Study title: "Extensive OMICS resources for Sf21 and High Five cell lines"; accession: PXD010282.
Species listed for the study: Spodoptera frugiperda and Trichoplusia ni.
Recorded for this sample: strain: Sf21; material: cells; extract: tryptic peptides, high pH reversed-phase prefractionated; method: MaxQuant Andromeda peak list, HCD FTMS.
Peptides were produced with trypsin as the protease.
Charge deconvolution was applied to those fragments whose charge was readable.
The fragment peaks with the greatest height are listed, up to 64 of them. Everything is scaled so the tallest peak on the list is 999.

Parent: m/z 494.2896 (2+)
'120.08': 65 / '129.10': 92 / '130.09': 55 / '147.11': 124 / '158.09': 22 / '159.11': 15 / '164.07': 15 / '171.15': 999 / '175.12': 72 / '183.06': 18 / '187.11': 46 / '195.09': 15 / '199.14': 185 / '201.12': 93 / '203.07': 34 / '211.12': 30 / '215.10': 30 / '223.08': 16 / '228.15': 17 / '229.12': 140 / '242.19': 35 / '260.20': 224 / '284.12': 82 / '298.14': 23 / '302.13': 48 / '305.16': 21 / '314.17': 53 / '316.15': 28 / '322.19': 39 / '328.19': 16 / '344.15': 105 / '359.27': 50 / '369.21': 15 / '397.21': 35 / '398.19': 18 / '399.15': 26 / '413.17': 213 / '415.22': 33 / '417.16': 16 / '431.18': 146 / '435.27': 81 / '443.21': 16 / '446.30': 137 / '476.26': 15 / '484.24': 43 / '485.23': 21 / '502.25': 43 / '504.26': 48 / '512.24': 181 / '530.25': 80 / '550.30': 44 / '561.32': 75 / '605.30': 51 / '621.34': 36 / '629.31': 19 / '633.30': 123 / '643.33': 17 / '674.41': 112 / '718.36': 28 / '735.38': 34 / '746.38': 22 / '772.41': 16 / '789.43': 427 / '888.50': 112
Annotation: a_2 (171.15), y_7 (789.43), y_2 (260.20), b_2 (199.14), int(DLDS) (431.18), int(DL) (229.12), y_4 (446.30), y_1 (147.11), y_6 (674.41), y_8 (888.50), int(DLD) (344.15), int(DL-CO) (201.12), y_1-H2O (129.10), int(DSV-H2O) (284.12), y_5 (561.32), y_1-NH3 (130.09), b_3 (314.17), y_3 (359.27), int(DSV) (302.13), int(SV) (187.11), y_2-H2O (242.19), int(DS) (203.07), int(LDSV) (415.22), int(VD) (215.10), int(LDS) (316.15), int(LDS-H2O) (298.14), b_6 (629.31), int(VDLD) (443.21), int(VDL) (328.19), y_7-NH3 (772.41), int(SV-CO) (159.11)
Top hit: VVDLDSVLK (firm)
Chemical formula: C44H78N10O15 | Theoretical neutral mass: 986.5648 Da | Bond coverage: 8 of 8